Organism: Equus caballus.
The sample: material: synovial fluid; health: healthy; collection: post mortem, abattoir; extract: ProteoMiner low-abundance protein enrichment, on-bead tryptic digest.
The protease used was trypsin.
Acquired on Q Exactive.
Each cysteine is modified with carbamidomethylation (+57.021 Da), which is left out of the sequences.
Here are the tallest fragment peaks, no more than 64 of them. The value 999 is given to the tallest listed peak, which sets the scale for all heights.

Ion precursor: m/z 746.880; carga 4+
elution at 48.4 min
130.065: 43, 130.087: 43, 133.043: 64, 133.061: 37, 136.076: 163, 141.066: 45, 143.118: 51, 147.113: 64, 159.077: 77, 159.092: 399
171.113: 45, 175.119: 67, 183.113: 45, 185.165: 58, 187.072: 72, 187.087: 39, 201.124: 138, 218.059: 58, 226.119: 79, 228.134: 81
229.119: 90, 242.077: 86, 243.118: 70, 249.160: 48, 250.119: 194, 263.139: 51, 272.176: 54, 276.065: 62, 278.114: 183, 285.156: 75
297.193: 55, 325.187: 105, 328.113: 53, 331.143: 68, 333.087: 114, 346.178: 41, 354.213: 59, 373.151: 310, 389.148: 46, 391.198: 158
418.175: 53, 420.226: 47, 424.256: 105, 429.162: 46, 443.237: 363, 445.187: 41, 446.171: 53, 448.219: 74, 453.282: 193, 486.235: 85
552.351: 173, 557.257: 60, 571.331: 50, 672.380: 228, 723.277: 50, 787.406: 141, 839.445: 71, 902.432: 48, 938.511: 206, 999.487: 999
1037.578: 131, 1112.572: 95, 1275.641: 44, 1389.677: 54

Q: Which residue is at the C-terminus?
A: R, arginine.

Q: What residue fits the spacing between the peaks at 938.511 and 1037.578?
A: Gap: 99.067 | Match: valine (V) | Residue mass: 99.068

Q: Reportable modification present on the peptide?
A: No.

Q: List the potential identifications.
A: GEWIKPGAVVIDCGINYIPDDTKPNGR
Posterior probability: 0.99

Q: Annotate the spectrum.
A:
* 175.119 = y1 +R
* 443.237 = y4 +PNG
* 571.331 = y5 +K
* 672.380 = y6 +T
* 787.406 = y7 +D
* 263.139 = y7+++
* 902.432 = y8 +D
* 999.487 = y9 +P
* 1112.572 = y10 +I
* 1275.641 = y11 +Y
* 1389.677 = y12 +N
* 187.072 = b2 +GE
* 373.151 = b3 +W
* 486.235 = b4 +I
* 839.445 = b8
* 420.226 = b8++
* 938.511 = b9 +V
* 1037.578 = b10 +V
* 159.077 = a2
* 143.118 = AV-CO internal
* 171.113 = AV internal
* 201.124 = ID-CO internal
* 218.059 = CG internal
* 226.119 = PGA internal
* 228.134 = IN internal
* 229.119 = ID internal
* 250.119 = NY-CO internal
* 276.065 = DC internal
* 278.114 = NY internal
* 285.156 = GIN internal
* 325.187 = PGAV internal
* 328.113 = PDD internal
* 331.143 = CGI internal
* 333.087 = DCG internal
* 354.213 = KPGA internal
* 389.148 = IDC internal
* 391.198 = INY internal
* 424.256 = PGAVV internal
* 429.162 = PDDT internal
* 445.187 = CGIN internal
* 446.171 = IDCG internal
* 448.219 = GINY internal
* 557.257 = PDDTK internal
* 133.043 = imm. C(cam)
* 136.076 = imm. Y
* 159.092 = imm. W

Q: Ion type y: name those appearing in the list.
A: y1, y4, y5, y6, y7, y8, y9, y10, y11 and y12.

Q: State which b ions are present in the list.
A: b2, b3, b4, b8, b9 and b10.

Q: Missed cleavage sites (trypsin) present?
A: No, none.

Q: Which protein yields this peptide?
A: C-1-tetrahydrofolate synthase, cytoplasmic (MTHFD1, A0A9L0SVF2), residues 224 to 250.